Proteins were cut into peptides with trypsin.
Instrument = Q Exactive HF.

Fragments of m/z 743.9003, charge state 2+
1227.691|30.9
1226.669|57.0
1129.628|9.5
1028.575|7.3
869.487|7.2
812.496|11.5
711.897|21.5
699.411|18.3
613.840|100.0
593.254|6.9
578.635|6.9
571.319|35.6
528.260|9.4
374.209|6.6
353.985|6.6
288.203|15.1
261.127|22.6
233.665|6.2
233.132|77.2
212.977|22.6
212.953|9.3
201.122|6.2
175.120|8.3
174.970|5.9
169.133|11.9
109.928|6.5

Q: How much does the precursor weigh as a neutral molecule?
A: Multiplying (m/z − 1.00728) by 2 gives a neutral mass of 1485.786 Da.

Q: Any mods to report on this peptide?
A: Yes. Modification(s): oxidation on M1.

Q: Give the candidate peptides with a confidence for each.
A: M(ox)IPTSELKPGELR
Confidence: 0.99
Next best: none close

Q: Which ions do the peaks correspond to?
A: 175.120 = y1 | 288.203 = y2 | 571.319 = y5 | 699.411 = y6 | 812.496 = y7 | 1028.575 = y9 | 1129.628 = y10 | 1226.669 = y11 | 613.840 = y11 2+ | 261.127 = b2 | 233.132 = a2 | 711.897 = prec-CH4SO 2+

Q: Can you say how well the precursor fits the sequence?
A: Taking 743.9003 as the calculated m/z, the error equals 0.0 ppm.

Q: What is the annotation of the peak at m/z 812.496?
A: The signal at m/z 812.496 corresponds to y7, namely the last 7 residues (LKPGELR), charge 1+.

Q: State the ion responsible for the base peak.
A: m/z: 613.840 | Ion: y11 2+ | Description: the last 11 residues (PTSELKPGELR), charge 2+